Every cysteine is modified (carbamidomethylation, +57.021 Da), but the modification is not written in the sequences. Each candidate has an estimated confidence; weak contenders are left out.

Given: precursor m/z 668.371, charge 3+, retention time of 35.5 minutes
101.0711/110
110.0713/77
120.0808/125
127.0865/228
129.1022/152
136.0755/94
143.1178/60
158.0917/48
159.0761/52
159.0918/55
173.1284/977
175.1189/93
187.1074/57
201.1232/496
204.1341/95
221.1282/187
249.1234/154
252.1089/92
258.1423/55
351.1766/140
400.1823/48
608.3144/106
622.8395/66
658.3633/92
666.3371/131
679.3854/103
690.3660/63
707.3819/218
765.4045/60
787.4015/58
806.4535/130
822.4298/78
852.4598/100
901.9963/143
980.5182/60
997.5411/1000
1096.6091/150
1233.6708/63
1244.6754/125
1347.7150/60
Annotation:
101.0711: imm(Q)
110.0713: imm(H)
158.0917: y1-NH3
173.1284: a2
175.1189: y1
187.1074: internal VS
201.1232: b2
252.1089: internal NH
258.1423: internal SGL
351.1766: internal VNH
658.3633: y5
787.4015: y6
852.4598: y15++
901.9963: y16++
980.5182: y8-NH3
997.5411: y8
1096.6091: y9
1233.6708: y10
1347.7150: y11
Proposed peptides:
* TVVSGLVNHVPLEQLQNR (99%)
Monoisotopic mass: 2002.0960 Da
Explained intensity: 62%
Residues the ladder does not order: T1-V2, S4-V7, P11-L12, Q14-N17

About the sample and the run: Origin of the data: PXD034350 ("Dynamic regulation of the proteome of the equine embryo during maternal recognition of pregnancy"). Species of origin: Equus caballus. Conditions of this sample: material: embryo (conceptus). The sample was digested using trypsin. MS2 spectra: HCD, acquired on Q Exactive HF.